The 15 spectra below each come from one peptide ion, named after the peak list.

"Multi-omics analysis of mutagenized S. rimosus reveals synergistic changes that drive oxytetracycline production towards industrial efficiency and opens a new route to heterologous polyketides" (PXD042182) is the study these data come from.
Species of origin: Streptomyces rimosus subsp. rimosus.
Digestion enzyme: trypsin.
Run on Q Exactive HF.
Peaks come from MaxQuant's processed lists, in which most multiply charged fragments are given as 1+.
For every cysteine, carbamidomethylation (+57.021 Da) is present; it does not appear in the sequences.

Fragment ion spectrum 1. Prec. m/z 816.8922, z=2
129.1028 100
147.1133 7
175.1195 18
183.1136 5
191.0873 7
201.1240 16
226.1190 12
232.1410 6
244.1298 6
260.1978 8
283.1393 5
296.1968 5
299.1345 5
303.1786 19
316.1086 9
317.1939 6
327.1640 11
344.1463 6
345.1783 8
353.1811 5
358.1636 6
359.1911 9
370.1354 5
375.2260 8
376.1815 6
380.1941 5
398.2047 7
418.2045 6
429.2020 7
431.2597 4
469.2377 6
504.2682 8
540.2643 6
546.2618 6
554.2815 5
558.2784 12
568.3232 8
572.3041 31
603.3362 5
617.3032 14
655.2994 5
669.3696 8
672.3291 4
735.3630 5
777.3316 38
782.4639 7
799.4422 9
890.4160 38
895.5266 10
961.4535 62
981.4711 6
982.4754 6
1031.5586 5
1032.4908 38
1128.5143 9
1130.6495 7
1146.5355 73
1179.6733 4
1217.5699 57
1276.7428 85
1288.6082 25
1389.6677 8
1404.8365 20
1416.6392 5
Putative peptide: GSVTAANAALCAQDAGR
Probability: 0.99
Molecular formula: C64H109N23O25S | Error: +0.8 ppm | Intensity explained: 53% | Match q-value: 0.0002 | Order not fixed by the main ion series: G1-V3
What each peak is: y1 175.1195, y2 232.1410, y3 303.1786, y4 418.2045, y5 546.2618, y6 617.3032, y7 777.3316, y8 890.4160, y9 961.4535, y10 1032.4908, y11 1146.5355, y12 1217.5699, y13 1288.6082, y14 1389.6677, b3 244.1298, b4 345.1783, b8 672.3291, y11-H2O 1128.5143, b3-H2O 226.1190, b4-H2O 327.1640, b5-H2O 398.2047, b6-H2O 469.2377, b8-NH3 655.2994, int VT-H2O 183.1136, int VT 201.1240, int SVTA 359.1911

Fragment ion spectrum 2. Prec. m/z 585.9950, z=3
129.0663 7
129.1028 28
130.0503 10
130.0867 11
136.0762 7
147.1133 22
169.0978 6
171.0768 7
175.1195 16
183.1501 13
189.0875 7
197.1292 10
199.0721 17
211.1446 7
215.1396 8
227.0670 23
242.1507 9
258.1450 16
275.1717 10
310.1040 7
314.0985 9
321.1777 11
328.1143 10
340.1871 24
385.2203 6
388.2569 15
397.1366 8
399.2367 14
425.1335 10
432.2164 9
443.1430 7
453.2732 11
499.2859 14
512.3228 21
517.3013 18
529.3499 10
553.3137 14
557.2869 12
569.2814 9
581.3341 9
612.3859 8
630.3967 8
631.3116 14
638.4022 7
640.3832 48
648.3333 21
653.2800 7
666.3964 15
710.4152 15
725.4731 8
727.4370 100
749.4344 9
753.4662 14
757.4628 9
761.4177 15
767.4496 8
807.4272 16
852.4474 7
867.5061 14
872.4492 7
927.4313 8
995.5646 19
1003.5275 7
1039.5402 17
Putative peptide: RLELQLNQLQAQSSK
Probability: 0.99
Molecular formula: C74H130N24O25 | Error: -0.4 ppm | Intensity explained: 32% | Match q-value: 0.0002 | Order not fixed by the main ion series: R1-E3, Q10-Q12
What each peak is: y1 147.1133, y3 321.1777, y6 648.3333, y7 761.4177, y9 1003.5275, b3 399.2367, b4 512.3228, b5 640.3832, b6 753.4662, b7 867.5061, b8 995.5646, y1-H2O 129.1028, y1-NH3 130.0867, y6-NH3 631.3116, y8-NH3 872.4492, a5 612.3859, a6 725.4731

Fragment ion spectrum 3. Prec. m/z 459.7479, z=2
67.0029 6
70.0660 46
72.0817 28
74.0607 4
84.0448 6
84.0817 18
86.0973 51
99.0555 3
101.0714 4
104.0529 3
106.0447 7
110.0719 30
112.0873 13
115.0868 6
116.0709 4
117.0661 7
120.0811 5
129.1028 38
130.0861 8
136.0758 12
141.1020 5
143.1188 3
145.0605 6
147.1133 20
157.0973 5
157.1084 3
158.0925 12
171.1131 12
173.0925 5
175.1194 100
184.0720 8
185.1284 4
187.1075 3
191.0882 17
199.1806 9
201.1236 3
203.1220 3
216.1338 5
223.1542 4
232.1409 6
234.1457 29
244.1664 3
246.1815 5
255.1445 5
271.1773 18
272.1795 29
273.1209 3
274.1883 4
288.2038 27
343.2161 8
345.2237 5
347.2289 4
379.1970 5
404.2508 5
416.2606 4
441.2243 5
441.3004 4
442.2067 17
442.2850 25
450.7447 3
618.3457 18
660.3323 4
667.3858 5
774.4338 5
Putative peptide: GSGVDVSAVK
Probability: 0.90
Molecular formula: C38H67N11O15 | Error: -0.6 ppm | Intensity explained: 22% | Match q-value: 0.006 | Order not fixed by the main ion series: G1-S2, G3-V4, D5-V6, S7-A8
What each peak is: y1 147.1133, y2 246.1815, y4 404.2508, y6 618.3457, y8 774.4338, b2 145.0605, y1-H2O 129.1028, y1-NH3 130.0861, b3-H2O 184.0720, a2 117.0661, parent-H2O²⁺ 450.7447, immonium V 72.0817, immonium K-NH3 84.0817

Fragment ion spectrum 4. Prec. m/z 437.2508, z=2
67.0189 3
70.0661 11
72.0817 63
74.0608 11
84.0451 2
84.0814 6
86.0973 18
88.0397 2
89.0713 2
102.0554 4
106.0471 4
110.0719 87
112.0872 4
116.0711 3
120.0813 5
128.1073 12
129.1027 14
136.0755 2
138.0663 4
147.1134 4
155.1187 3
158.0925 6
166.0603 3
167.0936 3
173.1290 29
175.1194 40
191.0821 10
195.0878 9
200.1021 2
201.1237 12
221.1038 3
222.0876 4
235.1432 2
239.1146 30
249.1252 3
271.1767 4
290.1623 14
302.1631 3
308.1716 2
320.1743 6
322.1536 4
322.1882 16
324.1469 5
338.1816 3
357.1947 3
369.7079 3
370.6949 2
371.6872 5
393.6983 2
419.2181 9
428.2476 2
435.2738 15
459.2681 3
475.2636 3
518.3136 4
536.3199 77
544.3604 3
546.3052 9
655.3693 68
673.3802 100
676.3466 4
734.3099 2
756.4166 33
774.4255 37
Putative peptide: VTHTFLR
Probability: 0.98
Molecular formula: C40H64N12O10 | Error: +0.2 ppm | Intensity explained: 76% | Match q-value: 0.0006 | Order not fixed by the main ion series: F5-L6
What each peak is: y1 175.1194, y3 435.2738, y4 536.3199, y5 673.3802, y6 774.4255, b2 201.1237, b3 338.1816, y1-NH3 158.0925, y2-NH3 271.1767, y4-H2O 518.3136, y5-H2O 655.3693, y6-H2O 756.4166, b3-H2O 320.1743, a2 173.1290, parent-H2O²⁺ 428.2476, int TH-H2O 221.1038, int TH 239.1146, int TF 249.1252, immonium V 72.0817, immonium T 74.0608, immonium L/I 86.0973, immonium H 110.0719, immonium R-NH3 112.0872, immonium F 120.0813

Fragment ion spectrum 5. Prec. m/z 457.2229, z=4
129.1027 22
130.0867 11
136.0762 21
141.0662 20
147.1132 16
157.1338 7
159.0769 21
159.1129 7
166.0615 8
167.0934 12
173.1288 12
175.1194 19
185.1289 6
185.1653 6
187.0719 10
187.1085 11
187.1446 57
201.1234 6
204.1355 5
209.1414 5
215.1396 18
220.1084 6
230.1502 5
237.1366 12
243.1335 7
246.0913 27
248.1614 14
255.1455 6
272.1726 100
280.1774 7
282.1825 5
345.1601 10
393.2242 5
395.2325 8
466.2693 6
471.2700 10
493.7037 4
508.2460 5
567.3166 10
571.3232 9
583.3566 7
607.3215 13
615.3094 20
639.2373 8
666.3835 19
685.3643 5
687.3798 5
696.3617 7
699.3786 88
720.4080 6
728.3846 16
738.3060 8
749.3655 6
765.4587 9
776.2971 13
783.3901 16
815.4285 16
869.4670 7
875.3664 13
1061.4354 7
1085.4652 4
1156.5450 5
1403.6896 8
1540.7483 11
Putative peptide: GEVHDEAGEHVVTAFTK
Probability: 0.99
Molecular formula: C79H120N22O28 | Error: -1.0 ppm | Intensity explained: 21% | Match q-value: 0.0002 | Order not fixed by the main ion series: G1-E2, D5-A7, G8-H10
What each peak is: y1 147.1132, y2 248.1614, y3 395.2325, y4 466.2693, y5 567.3166, y6 666.3835, y7 765.4587, y13 1403.6896, y14 1540.7483, b2 187.0719, b7 738.3060, b10 1061.4354, y1-H2O 129.1027, y1-NH3 130.0867, y2-H2O 230.1502, a2 159.0769

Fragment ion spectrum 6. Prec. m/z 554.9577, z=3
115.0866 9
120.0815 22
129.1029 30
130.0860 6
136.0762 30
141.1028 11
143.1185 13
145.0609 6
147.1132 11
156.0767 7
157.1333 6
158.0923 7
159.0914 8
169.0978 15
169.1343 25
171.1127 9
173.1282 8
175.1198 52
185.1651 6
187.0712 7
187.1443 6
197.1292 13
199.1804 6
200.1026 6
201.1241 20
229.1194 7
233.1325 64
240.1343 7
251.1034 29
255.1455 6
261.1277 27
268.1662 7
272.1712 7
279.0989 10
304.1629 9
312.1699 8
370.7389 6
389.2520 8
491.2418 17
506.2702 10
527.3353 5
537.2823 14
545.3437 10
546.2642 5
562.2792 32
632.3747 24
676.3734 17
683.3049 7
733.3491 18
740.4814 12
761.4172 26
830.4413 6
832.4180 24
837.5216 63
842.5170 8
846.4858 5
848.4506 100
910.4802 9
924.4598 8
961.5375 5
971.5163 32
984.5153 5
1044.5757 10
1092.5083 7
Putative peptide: LKGDVYPAGTVAMANR
Probability: 0.90
Molecular formula: C72H119N21O22S | Error: -2.8 ppm | Intensity explained: 17% | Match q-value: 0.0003 | Order not fixed by the main ion series: L1-Y6, P7-V11, M13-N15
What each peak is: y1 175.1198, y4 491.2418, y5 562.2792, b6 676.3734, y1-NH3 158.0923, b3-H2O²⁺ 141.1028, b10-H2O 984.5153, immonium Y 136.0762

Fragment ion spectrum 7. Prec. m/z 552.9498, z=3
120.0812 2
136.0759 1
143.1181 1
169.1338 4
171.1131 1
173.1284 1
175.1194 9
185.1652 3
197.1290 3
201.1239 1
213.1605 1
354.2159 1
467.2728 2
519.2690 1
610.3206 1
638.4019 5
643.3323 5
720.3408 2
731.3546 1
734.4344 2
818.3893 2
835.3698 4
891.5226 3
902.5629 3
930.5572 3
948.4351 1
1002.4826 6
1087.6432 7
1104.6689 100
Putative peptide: VADAGPVVIDNSSAWR
Probability: 0.90
Molecular formula: C72H113N21O24 | Error: +0.5 ppm | Intensity explained: 11% | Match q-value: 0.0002 | Order not fixed by the main ion series: V1-A2, D3-V7, V8-I9, N11-S12, S13-W15
What each peak is: y1 175.1194, y4 519.2690, y6 720.3408, y7 835.3698, b2 171.1131, b7 610.3206, a2 143.1181

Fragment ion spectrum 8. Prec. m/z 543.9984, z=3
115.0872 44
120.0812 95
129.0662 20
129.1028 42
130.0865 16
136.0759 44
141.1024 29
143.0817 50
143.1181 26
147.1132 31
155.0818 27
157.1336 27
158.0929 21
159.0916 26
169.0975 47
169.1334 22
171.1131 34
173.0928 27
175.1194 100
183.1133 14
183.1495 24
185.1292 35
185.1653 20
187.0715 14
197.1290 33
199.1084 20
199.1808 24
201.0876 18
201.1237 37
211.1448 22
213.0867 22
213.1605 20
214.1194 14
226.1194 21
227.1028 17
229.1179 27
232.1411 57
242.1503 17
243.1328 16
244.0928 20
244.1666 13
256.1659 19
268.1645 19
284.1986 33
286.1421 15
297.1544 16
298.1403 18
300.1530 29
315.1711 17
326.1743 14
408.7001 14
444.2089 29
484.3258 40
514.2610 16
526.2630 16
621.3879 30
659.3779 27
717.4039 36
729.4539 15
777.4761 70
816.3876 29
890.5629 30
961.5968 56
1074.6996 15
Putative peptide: AAATAGLLALGVHPVLR
Probability: 0.99
Molecular formula: C74H128N22O19 | Error: +0.5 ppm | Intensity explained: 29% | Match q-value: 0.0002 | Order not fixed by the main ion series: A5-L8, G11-V12, P14-L16
What each peak is: y1 175.1194, y4 484.3258, y5 621.3879, y7 777.4761, y8 890.5629, y9 961.5968, b2 143.0817, b3 214.1194, b4 315.1711, y1-NH3 158.0929, b4-H2O 297.1544, a2 115.0872, int AGL 242.1503, int GLL 284.1986

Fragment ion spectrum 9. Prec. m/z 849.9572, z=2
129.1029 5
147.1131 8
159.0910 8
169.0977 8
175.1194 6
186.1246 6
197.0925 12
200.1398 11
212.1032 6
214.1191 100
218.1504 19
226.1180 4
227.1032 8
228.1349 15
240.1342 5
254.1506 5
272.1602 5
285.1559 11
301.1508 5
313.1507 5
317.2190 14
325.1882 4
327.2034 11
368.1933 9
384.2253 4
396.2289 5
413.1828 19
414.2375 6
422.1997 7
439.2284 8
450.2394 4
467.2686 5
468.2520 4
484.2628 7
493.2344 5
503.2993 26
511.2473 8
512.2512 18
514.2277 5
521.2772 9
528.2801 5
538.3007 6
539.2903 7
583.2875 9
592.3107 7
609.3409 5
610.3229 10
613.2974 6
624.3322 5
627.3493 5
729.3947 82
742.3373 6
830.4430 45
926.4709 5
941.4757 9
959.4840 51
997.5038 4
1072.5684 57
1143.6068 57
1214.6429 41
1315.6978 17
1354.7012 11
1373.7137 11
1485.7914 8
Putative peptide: VNLGTAALETPEWVAK
Probability: 0.99
Molecular formula: C77H123N19O24 | Error: +0.6 ppm | Intensity explained: 82% | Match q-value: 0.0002 | Order not fixed by the main ion series: V1-N2, P11-E12
What each peak is: y1 147.1131, y2 218.1504, y3 317.2190, y4 503.2993, y6 729.3947, y7 830.4430, y8 959.4840, y9 1072.5684, y10 1143.6068, y11 1214.6429, y12 1315.6978, y14 1485.7914, b2 214.1191, b3 327.2034, b4 384.2253, b7 627.3493, y1-H2O 129.1029, y2-H2O 200.1398, y8-H2O 941.4757, y9-NH3²⁺ 528.2801, y13-H2O 1354.7012, b2-NH3 197.0925, b6-H2O 538.3007, b7-H2O 609.3409, b7-NH3 610.3229, a2 186.1246, int PE 227.1032, int NL 228.1349, int LGT-H2O 254.1506, int LGT 272.1602, int NLG 285.1559, int GTAA 301.1508, int PEW 413.1828, int PEWV 512.2512, int TPEW 514.2277, int PEWVA 583.2875, immonium W 159.0910

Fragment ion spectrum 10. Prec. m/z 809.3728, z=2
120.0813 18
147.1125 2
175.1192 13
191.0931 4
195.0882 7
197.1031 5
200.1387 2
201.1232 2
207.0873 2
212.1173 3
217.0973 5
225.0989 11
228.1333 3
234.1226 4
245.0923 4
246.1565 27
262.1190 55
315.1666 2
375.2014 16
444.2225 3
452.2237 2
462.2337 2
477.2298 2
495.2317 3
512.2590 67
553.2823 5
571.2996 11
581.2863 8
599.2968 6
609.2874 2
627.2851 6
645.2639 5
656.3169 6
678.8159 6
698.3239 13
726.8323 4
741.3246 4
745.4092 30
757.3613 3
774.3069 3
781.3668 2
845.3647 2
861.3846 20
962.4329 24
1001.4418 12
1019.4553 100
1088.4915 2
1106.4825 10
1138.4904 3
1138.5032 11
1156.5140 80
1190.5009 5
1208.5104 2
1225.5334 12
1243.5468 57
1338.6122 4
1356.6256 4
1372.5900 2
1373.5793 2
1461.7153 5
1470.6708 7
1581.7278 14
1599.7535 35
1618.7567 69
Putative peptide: FNLSHGTYADHEAR
Probability: 0.99
Molecular formula: C70H100N22O23 | Error: -1.3 ppm | Intensity explained: 76% | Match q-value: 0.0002 | Order not fixed by the main ion series: none
What each peak is: y1 175.1192, y2 246.1565, y4 512.2590, y5 627.2851, y6 698.3239, y7 861.3846, y8 962.4329, y9 1019.4553, y10 1156.5140, y12 1356.6256, y12²⁺ 678.8159, y13 1470.6708, b2 262.1190, b3 375.2014, b4 462.2337, b5 599.2968, b6 656.3169, b7 757.3613, b10 1106.4825, b11 1243.5468, b12 1372.5900, y4-NH3 495.2317, y9-H2O 1001.4418, y10-H2O 1138.5032, y12-H2O 1338.6122, y13-H2O²⁺ 726.8323, b2-NH3 245.0923, b4-H2O 444.2225, b5-H2O 581.2863, b10-H2O 1088.4915, b11-H2O 1225.5334, a2 234.1226, a5 571.2996, int HG 195.0882, int SH-CO 197.1031, int NL-CO 200.1387, int LS 201.1232, int SH-H2O 207.0873, int SH 225.0989, int NL 228.1333, int NLS 315.1666, int NLSH 452.2237, immonium F 120.0813

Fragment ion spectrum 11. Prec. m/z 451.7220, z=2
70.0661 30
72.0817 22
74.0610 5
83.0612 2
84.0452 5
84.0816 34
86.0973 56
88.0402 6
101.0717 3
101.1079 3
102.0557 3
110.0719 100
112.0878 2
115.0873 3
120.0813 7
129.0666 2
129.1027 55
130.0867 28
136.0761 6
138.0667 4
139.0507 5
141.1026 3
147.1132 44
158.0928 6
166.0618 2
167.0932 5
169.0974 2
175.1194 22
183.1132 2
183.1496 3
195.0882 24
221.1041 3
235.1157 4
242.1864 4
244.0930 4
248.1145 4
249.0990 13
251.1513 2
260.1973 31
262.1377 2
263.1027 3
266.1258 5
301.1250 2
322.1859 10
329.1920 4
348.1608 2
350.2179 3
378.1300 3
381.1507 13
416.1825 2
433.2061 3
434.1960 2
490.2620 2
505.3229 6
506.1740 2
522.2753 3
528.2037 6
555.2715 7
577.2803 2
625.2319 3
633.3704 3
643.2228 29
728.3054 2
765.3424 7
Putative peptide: HGADFDLK
Probability: 0.98
Molecular formula: C40H59N11O13 | Error: +0.1 ppm | Intensity explained: 64% | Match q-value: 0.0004 | Order not fixed by the main ion series: H1-G2, F5-D6
What each peak is: y1 147.1132, y2 260.1973, b2 195.0882, b3 266.1258, b4 381.1507, y1-H2O 129.1027, y1-NH3 130.0867, y2-H2O 242.1864, b3-H2O 248.1145, b6-H2O 625.2319, a2 167.0932, int GA-CO 101.0717, int GA 129.0666, int GAD 244.0930, int DF 263.1027, int DFD 378.1300, immonium K-NH3 84.0816, immonium L/I 86.0973, immonium D 88.0402, immonium K 101.1079, immonium H 110.0719, immonium F 120.0813

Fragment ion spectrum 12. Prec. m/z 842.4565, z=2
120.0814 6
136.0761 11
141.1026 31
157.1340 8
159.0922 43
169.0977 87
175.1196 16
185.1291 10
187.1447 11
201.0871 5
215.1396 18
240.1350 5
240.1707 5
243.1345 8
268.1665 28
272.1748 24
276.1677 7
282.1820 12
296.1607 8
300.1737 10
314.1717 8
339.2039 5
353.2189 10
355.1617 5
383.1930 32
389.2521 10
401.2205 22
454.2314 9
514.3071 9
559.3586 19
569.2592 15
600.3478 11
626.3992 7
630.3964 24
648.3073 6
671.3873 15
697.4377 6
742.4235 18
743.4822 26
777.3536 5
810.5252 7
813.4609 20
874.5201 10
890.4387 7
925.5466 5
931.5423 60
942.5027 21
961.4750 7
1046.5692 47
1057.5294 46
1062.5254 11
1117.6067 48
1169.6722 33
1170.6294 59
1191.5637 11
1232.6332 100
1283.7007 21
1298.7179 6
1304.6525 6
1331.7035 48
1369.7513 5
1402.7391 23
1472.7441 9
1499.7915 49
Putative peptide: LAPAVDADGMLAGILTR
Probability: 0.99
Molecular formula: C73H126N20O23S | Error: -2.4 ppm | Intensity explained: 60% | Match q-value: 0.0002 | Order not fixed by the main ion series: L1-A2, G13-I14
What each peak is: y1 175.1196, y2 276.1677, y3 389.2521, y5 559.3586, y6 630.3964, y7 743.4822, y8 874.5201, y9 931.5423, y10 1046.5692, y11 1117.6067, y12 1232.6332, y13 1331.7035, y14 1402.7391, y15 1499.7915, b2 185.1291, b3 282.1820, b4 353.2189, a2 157.1340, int AP-CO 141.1026, int AP 169.0977, int LT-CO 187.1447, int LT 215.1396, int APA 240.1350, int PAV 268.1665, int APAV 339.2039, int PAVD 383.1930, int PAVDA 454.2314, int PAVDAD 569.2592

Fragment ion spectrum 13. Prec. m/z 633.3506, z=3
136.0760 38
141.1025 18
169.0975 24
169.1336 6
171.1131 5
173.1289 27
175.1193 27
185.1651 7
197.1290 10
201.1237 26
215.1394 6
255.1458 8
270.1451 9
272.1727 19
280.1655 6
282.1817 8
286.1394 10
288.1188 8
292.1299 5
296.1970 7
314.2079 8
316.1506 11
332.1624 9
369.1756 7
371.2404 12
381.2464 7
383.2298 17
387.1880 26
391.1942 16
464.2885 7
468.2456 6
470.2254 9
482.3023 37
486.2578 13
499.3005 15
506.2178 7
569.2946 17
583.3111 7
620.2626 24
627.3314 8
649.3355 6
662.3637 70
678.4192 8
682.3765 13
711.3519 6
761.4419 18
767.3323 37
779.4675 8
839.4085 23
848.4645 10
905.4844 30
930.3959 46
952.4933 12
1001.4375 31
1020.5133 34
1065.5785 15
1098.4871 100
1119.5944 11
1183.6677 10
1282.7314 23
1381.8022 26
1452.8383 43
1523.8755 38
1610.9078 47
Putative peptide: TPALVPVTVDGSVYQVPR
Probability: 0.99
Molecular formula: C86H140N22O26 | Error: -0.5 ppm | Intensity explained: 37% | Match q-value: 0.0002 | Order not fixed by the main ion series: T1-A3, P6-V7, S12-V13
What each peak is: y1 175.1193, y2 272.1727, y3 371.2404, y4 499.3005, y5 662.3637, y7 848.4645, y8 905.4844, y9 1020.5133, b3 270.1451, b4 383.2298, b5 482.3023, b7 678.4192, b8 779.4675, y2-NH3 255.1458, y15-H2O 1610.9078, b5-H2O 464.2885, a2 171.1131, int PAL 282.1817, int VPV 296.1970, int TVD 316.1506, int PVTVDG 569.2946, immonium Y 136.0760

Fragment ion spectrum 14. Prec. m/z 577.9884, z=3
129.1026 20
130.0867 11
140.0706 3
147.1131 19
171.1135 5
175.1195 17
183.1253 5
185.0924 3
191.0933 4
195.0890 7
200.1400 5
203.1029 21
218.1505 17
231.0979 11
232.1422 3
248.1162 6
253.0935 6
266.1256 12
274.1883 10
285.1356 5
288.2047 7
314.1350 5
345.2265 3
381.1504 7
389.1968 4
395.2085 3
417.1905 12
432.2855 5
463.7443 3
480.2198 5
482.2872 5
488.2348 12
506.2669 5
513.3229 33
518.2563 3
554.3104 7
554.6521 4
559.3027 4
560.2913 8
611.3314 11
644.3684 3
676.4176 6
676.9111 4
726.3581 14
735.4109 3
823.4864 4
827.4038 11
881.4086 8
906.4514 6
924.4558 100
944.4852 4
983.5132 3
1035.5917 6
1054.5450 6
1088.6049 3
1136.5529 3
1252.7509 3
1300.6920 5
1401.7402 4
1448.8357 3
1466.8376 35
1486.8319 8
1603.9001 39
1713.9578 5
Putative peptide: AGHDVVRPQKPDTIAK
Probability: 0.99
Molecular formula: C75H126N24O23 | Error: +0.3 ppm | Intensity explained: 35% | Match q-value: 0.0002 | Order not fixed by the main ion series: V6-K10, P11-D12
What each peak is: y1 147.1131, y2 218.1505, y4 432.2855, y6 644.3684, y11 1252.7509, y12²⁺ 676.4176, y13 1466.8376, y14 1603.9001, y15³⁺ 554.3104, b3 266.1256, b4 381.1504, b5 480.2198, b10 1088.6049, b12 1300.6920, b13 1401.7402, y1-H2O 129.1026, y1-NH3 130.0867, y2-H2O 200.1400, y13-H2O 1448.8357, b3-H2O 248.1162, int PDT 314.1350

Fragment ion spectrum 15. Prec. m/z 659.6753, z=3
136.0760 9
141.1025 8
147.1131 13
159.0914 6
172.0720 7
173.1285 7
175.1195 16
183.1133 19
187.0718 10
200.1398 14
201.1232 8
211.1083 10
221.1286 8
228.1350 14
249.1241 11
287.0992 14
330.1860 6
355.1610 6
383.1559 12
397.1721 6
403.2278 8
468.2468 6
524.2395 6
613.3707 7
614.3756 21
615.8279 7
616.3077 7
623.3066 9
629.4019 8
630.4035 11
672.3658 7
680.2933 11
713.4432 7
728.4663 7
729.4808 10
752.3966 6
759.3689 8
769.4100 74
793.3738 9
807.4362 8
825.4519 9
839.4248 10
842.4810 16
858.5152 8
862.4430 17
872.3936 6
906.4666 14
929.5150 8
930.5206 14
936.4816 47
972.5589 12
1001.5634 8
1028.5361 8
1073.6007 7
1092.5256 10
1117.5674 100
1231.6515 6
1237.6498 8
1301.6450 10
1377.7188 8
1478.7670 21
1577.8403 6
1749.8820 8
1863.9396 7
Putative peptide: INGDVTFLPNHPPEEAVK
Probability: 0.99
Molecular formula: C89H137N23O28 | Error: +1.9 ppm | Intensity explained: 41% | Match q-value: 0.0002 | Order not fixed by the main ion series: G3-D4, P9-N10, P12-V17
What each peak is: y1 147.1131, y7 769.4100, y8 906.4666, y10 1117.5674, y11²⁺ 615.8279, y12 1377.7188, y13 1478.7670, y14 1577.8403, y16 1749.8820, y17 1863.9396, b2 228.1350, b2-NH3 211.1083, b4-NH3 383.1559, a2 200.1398, int NGD 287.0992, int PPEEA 524.2395, int PPEEAV 623.3066